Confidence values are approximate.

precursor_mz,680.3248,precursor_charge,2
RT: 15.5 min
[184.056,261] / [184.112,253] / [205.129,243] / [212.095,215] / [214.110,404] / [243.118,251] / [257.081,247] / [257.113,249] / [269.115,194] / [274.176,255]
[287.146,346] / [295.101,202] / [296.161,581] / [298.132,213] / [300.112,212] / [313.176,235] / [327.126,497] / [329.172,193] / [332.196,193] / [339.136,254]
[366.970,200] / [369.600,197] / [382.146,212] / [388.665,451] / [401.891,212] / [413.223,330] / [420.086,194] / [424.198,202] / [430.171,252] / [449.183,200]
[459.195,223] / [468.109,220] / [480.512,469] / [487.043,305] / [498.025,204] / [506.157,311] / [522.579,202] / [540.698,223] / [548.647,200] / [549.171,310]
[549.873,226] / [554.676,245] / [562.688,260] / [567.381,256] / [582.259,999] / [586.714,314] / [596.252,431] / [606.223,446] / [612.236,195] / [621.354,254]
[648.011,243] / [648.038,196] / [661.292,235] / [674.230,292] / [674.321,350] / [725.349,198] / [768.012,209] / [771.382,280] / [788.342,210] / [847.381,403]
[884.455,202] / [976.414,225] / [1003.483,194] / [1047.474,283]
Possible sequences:
1. VNVAEC[Carbamidomethyl]GAEALAR, 90%
Modifications: carbamidomethylation on C6 | Theoretical neutral mass: 1358.6612 Da | Explained intensity: 15% | Backbone bonds with an ion: 4 of 12 | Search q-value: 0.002 | Observed mass: 1358.635 Da
Explained peaks: 214.110 b2, 296.161 b3-17, 313.176 b3, 413.223 y4-17, 424.198 y8^2, 847.381 y8, 976.414 y9, 1047.474 y10

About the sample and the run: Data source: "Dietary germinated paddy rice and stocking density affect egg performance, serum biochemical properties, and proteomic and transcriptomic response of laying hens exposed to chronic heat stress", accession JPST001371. Species sampled: Gallus gallus. Protease for the digest: trypsin.